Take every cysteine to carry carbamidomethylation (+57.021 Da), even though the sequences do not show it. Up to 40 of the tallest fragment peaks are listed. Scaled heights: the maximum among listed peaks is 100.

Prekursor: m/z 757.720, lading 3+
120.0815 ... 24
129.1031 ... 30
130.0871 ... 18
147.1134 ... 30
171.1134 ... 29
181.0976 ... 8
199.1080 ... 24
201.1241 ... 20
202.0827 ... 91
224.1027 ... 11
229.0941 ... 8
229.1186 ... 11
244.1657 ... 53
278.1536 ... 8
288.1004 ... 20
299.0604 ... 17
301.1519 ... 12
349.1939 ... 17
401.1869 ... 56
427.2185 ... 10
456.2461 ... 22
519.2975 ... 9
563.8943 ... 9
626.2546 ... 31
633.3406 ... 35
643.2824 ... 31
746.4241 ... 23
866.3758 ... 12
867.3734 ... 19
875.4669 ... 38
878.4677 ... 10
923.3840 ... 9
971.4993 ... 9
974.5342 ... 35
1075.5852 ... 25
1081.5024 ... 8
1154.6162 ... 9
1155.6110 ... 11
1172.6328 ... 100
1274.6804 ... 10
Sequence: SNVNNNPGSITPTVELNGLAMK as its M+1 isotope [90%]
Mods: none | Molecular formula: C95H160N28O34S | Monoisotopic mass: 2269.1372 Da | Intensity explained: 76% | Bond coverage: 13 of 21 | Species: Homo sapiens | Neutral mass: 2270.138 Da (M+1 peak)
Interpreted peaks: y1 at 147.1134, y2 at 278.1536, y3 at 349.1939, y5 at 519.2975, y6 at 633.3406, y7 at 746.4241, y8 at 875.4669, y9 at 974.5342, y10 at 1075.5852, y11 at 1172.6328, b2 at 202.0827, b3 at 301.1519, b6 at 643.2824, y1-H2O at 129.1031, y1-NH3 at 130.0871, y11-H2O at 1154.6162, y11-NH3 at 1155.6110, b6-NH3 at 626.2546, b9-H2O at 866.3758, b11-NH3 at 1081.5024, int(GL) at 171.1134, int(TP-H2O) at 181.0976, int(TP) at 199.1080, int(SI) at 201.1241, int(NN) at 229.0941, int(VE) at 229.1186, int(PTVE) at 427.2185, int(VELN) at 456.2461, b9-H2O M+1 at 867.3734

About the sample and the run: This sample is of Homo sapiens origin. Recorded for this sample: strain: HEK293T; material: cells; method: Q Exactive, data-dependent MS/MS. Enzyme used for proteolysis: trypsin. Precursors were fragmented using HCD.